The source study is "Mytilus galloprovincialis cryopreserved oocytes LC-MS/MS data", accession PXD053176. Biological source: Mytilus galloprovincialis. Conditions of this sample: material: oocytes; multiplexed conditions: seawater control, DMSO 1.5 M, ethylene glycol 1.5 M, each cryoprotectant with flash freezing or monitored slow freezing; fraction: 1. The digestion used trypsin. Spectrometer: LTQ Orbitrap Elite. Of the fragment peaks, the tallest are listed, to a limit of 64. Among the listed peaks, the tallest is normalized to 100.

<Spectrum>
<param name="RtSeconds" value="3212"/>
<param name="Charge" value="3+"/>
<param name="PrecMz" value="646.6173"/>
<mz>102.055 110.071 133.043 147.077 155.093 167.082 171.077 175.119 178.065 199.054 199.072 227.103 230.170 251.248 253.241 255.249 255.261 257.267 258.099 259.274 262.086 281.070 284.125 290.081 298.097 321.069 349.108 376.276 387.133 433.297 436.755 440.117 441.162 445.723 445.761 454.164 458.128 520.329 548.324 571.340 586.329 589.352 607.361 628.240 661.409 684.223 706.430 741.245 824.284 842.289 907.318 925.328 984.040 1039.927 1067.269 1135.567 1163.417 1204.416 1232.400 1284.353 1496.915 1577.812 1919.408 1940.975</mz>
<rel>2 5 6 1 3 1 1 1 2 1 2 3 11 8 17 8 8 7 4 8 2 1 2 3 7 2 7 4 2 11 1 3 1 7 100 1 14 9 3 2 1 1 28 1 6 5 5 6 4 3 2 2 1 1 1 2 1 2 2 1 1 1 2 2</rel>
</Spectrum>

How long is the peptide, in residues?
15 residues.

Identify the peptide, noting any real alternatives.
HC(+57.02)C(+57.02)PEGTTC(+57.02)EVSSGK(+229.16)
Reliability: 0.99
Lower-ranked matches: -

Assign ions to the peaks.
- y1, 376.28
- y2, 433.30
- y3, 520.33
- y4, 607.36
- y5, 706.43
- b2, 298.10
- b3, 458.13
- b5, 684.22
- b6, 741.25
- b7, 842.29
- y4-H2O, 589.35
- b3-H2O, 440.12
- b7-H2O, 824.28
- b8-H2O, 925.33
- int. PEG, 284.13
- int. C(+57.02)PE, 387.13
- immonium E, 102.06
- immonium H, 110.07
- immonium C(cam), 133.04
- whole tag, 230.17

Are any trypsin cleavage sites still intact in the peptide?
There are none.

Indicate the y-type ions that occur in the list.
y1, y2, y3, y4 and y5.